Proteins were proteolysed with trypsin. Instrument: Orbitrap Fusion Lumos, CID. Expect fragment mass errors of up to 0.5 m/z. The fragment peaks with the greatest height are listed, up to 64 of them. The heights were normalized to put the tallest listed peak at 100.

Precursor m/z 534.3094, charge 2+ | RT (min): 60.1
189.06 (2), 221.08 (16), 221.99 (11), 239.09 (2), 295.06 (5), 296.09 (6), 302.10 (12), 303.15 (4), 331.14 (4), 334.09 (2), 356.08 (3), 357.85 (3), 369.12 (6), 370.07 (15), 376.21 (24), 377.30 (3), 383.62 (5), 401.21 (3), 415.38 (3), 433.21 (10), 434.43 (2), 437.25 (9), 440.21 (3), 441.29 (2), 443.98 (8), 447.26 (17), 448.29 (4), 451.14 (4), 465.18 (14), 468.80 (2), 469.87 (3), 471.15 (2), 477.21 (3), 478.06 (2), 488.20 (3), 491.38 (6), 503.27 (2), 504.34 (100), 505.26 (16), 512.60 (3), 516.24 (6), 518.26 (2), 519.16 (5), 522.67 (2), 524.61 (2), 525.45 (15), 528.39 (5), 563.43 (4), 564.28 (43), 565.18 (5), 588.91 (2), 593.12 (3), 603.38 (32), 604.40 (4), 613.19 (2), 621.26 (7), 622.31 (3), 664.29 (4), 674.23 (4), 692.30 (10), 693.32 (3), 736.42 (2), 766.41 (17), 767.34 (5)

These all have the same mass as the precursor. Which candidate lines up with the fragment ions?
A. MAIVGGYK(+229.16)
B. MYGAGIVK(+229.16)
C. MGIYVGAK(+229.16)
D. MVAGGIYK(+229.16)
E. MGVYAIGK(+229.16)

C
Matched b and y ions by option: 5 for A, 6 for B, 14 for C, 6 for D and 8 for E.

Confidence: 0.99
Fragment matches: y3 (504.34), b5 (564.28), y4 (603.38), y1 (376.21), y5 (766.41), y2 (447.26), y3 isotope (505.26), precursor-H2O 2+ (525.45), b4 (465.18), b3 (302.10), b7 (692.30), b6 (621.26), b5 isotope (565.18), y5 isotope (767.34), y4 isotope (604.40), y2 isotope (448.29), b7-H2O (674.23), a7 (664.29), b7 isotope (693.32), b6 isotope (622.31), y1 isotope (377.30), b2 (189.06)